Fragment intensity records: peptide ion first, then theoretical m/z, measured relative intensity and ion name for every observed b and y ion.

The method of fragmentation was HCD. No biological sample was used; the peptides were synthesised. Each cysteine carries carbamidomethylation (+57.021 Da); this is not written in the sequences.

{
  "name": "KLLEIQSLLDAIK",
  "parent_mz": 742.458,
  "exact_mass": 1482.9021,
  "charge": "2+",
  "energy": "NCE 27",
  "msms": {"1242.730": [999, "y11"],"887.520": [670, "y8"],"1129.646": [544, "y10"],"1000.604": [531, "y9"],"147.113": [506, "y1"],"331.234": [455, "y3"],"1224.720": [417, "b11"],"1337.804": [392, "b12"],"1355.814": [379, "y12"],"242.186": [341, "b2"],"759.461": [329, "y7"],"597.397": [303, "b5"],"355.270": [278, "b3"],"484.313": [228, "b4"],"1153.683": [215, "b10"],"260.197": [202, "y2"],"559.345": [177, "y5"],"612.864": [152, "b11++"],"725.456": [152, "b6"],"925.572": [126, "b8"],"446.261": [114, "y4"]}
}

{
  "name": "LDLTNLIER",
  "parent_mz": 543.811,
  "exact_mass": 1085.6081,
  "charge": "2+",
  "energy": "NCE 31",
  "msms": {"745.420": [999, "y6"],"644.373": [789, "y5"],"858.504": [709, "y7"],"229.118": [659, "b2"],"973.531": [490, "y8"],"417.246": [460, "y3"],"530.330": [280, "y4"],"304.162": [210, "y2"],"175.119": [180, "y1"],"342.202": [130, "b3"],"429.756": [80, "y7++"],"443.250": [70, "b4"],"557.293": [40, "b5"],"670.377": [30, "b6"],"373.214": [20, "y6++"]}
}

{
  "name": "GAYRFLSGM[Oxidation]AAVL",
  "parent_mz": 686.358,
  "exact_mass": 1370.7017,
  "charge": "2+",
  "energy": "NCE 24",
  "msms": {"571.277": [999, "b11++"],"535.758": [679, "b10++"],"1141.546": [460, "b11"],"620.811": [300, "b12++"],"231.170": [260, "y2"],"500.239": [180, "b9++"],"708.383": [160, "b6"],"1070.509": [90, "b10"],"795.415": [70, "b7"],"999.472": [70, "b9"],"1240.614": [40, "b12"],"448.230": [30, "b4"],"132.102": [20, "y1"],"302.207": [20, "y3"],"373.245": [20, "y4"],"577.301": [20, "y6"],"595.299": [20, "b5"],"664.333": [20, "y7"],"852.436": [20, "b8"]}
}

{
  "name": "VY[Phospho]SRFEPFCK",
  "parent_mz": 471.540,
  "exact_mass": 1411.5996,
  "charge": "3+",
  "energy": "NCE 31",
  "msms": {"657.273": [999, "y9++"],"535.758": [460, "y8++"],"307.143": [400, "y2"],"551.265": [320, "y4"],"147.113": [260, "y1"],"862.349": [190, "b6"],"431.678": [170, "b6++"],"480.205": [140, "b7++"],"343.105": [130, "b2"],"454.212": [80, "y3"],"276.136": [60, "y4++"],"492.242": [60, "y7++"],"586.238": [60, "b4"],"1106.471": [50, "b8"],"293.623": [40, "b4++"],"367.157": [20, "b5++"],"553.739": [20, "b8++"],"733.307": [20, "b5"],"827.376": [20, "y6"],"680.307": [10, "y5"]}
}

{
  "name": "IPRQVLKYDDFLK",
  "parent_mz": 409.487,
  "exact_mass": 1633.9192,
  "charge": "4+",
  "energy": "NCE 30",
  "msms": {"507.952": [999, "y12+++"],"594.372": [500, "b5"],"800.383": [320, "y6"],"147.113": [230, "y1"],"637.319": [150, "y5"],"407.265": [120, "y3"],"928.477": [120, "y7"],"522.292": [100, "y4"],"260.197": [90, "y2"],"464.742": [60, "y7++"],"688.372": [50, "b11++"],"614.838": [30, "b10++"],"297.690": [20, "b5++"],"400.695": [20, "y6++"],"475.601": [20, "y11+++"],"521.284": [20, "y8++"],"557.324": [20, "b9++"],"707.456": [20, "b6"],"495.304": [10, "b4"],"1041.562": [10, "y8"]}
}

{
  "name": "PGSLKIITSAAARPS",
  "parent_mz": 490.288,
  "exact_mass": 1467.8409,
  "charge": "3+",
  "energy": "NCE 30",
  "msms": {"659.347": [999, "y7"],"760.395": [999, "y8"],"501.278": [939, "y5"],"572.315": [749, "y6"],"430.241": [460, "y4"],"686.401": [410, "y14++"],"203.103": [350, "y2"],"483.293": [270, "b5"],"873.479": [270, "y9"],"596.377": [260, "b6"],"155.081": [190, "b2"],"298.692": [190, "b6++"],"355.198": [140, "b4"],"242.114": [130, "b3"],"709.461": [130, "b7"],"106.050": [120, "y1"],"355.234": [120, "b7++"],"986.563": [120, "y10"],"405.758": [70, "b8++"],"557.833": [70, "y11++"],"359.204": [60, "y3"],"449.274": [60, "b9++"],"657.891": [60, "y13++"],"330.177": [50, "y7++"],"484.792": [50, "b10++"],"810.508": [50, "b8"],"286.661": [40, "y6++"],"380.701": [40, "y8++"],"242.150": [20, "b5++"],"968.578": [20, "b10"]}
}

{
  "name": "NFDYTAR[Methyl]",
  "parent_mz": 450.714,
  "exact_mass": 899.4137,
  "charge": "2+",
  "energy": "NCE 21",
  "msms": {"639.310": [999, "y5"],"524.283": [330, "y4"],"262.119": [280, "b2"],"361.219": [150, "y3"],"393.693": [110, "y6++"],"377.146": [80, "b3"],"786.378": [70, "y6"],"260.172": [60, "y2"],"189.135": [30, "y1"]}
}